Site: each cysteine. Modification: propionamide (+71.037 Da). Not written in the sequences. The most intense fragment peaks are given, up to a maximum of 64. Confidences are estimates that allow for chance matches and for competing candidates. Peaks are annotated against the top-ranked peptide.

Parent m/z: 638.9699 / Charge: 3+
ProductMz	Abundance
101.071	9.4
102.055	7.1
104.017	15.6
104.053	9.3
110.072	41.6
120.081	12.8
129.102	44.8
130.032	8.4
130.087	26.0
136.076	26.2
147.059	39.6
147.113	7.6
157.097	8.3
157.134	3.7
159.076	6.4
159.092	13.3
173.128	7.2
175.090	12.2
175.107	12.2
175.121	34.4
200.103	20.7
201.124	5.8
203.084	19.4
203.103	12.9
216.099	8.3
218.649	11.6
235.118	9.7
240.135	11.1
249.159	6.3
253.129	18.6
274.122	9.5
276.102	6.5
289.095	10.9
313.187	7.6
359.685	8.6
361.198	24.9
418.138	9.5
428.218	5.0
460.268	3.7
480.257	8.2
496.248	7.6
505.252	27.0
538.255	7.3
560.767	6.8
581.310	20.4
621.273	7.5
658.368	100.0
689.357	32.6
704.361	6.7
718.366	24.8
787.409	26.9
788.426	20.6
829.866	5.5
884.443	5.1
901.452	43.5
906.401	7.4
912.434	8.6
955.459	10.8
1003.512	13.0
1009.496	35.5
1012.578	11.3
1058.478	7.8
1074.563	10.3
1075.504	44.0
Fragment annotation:
- imm(E), 102.055
- imm(H), 110.072
- imm(F), 120.081
- imm(W), 159.092
- y1, 175.121
- b2-H2O, 240.135
- y6^2, 359.685
- y7^2, 428.218
- y4, 480.257
- y9-H2O^2, 496.248
- y9^2, 505.252
- y10-H2O^2, 560.767
- y5, 581.310
- y6, 718.366
- b7, 906.401
- y8, 912.434
- y9, 1009.496
Rank 1: KEFDAWEPGHHTGTFR [90%]
Precursor mass error: +3.6 ppm; Share of listed intensity explained: 27%; Cleavages seen: 7 of 15; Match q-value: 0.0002; Neutral mass: 1913.888 Da; Stretches of unproven order: K1-E7, G13-F15

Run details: Protein cleavage by trypsin. Analysis was carried out on Q Exactive.